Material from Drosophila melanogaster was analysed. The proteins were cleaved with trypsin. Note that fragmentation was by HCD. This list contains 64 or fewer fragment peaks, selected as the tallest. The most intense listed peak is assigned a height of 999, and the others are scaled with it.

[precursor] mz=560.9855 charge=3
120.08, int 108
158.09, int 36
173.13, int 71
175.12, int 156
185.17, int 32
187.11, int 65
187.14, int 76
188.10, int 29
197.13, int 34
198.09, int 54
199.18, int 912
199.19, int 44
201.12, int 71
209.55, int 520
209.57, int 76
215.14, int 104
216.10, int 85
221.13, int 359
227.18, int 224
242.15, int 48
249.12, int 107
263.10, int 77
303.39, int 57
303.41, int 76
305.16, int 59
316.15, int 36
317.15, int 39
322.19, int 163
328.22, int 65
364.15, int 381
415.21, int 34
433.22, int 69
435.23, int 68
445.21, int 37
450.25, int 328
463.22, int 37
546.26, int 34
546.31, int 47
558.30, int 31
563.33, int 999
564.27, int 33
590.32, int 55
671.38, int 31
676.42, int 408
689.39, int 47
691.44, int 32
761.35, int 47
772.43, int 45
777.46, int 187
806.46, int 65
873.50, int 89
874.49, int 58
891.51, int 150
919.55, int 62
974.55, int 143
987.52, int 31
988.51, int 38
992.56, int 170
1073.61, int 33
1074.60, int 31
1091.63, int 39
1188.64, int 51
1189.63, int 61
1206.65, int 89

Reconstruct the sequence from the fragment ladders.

Neutral precursor mass: 1679.935 Da, from m/z 560.9855 at charge 3+.

y ladder, starting at 19.018 for water plus a proton, read from the C-terminus:
y1 175.12: +156.10 = R
y2 322.19: +147.07 = F
y3 450.25: +128.06 = Q
y4 563.33: +113.08 = L/I
y5 676.42: +113.09 = L/I
y6 777.46: +101.04 = T
y7 891.51: +114.05 = N
y8 992.56: +101.05 = T
y9 1091.63: +99.07 = V
y10 1206.65: +115.02 = D
Last y ion to MH+: 474.29 = a gap, left open

From the N-terminus, the b series, with one proton (1.007) as its origin:
b2 227.18: +226.17 = perhaps L/I + L/I
b3 328.22: +101.04 = T
b5 590.32: +262.10 = a gap (could be D + F, or M + M, in either order)
b6 689.39: +99.07 = V

Across the two ladders, b 328.22 to the complement of y 1206.65: 147.08 = F

From these steps alone: <gap 226.17>TFDVTNTLLQFR. Leu and Ile weigh the same, so both are written L.

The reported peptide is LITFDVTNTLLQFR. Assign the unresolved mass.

- LI: calculated 226.168, observed 226.17
The peptide's calculated mass is 1679.925 Da.

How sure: 0.99
Peak annotations: y1+ at 175.12, y2+ at 322.19, y3+ at 450.25, y4+ at 563.33, y5+ at 676.42, y6+ at 777.46, y7+ at 891.51, y8+ at 992.56, y9+ at 1091.63, y10+ at 1206.65, b2+ at 227.18, b3+ at 328.22, b5+ at 590.32, b6+ at 689.39, y1-NH3+ at 158.09, y2-NH3+ at 305.16, y3-NH3+ at 433.22, y7-H2O+ at 873.50, y7-NH3+ at 874.49, y8-H2O+ at 974.55, y9-H2O+ at 1073.61, y9-NH3+ at 1074.60, y10-H2O+ at 1188.64, y10-NH3+ at 1189.63, b6-H2O+ at 671.38, b7-H2O+ at 772.43, b9-H2O+ at 987.52, a2+ at 199.18, internal VT-CO at 173.13, internal IT-CO at 187.14, internal TN-CO at 188.10, internal IT-H2O at 197.13, internal TN-H2O at 198.09, internal VT at 201.12, internal IT at 215.14, internal TN at 216.10, internal TF-CO at 221.13, internal LQ at 242.15, internal TF at 249.12, internal FD at 263.10, internal DVT at 316.15, internal TNT at 317.15, internal TFD at 364.15, internal TFDV at 463.22, immonium F at 120.08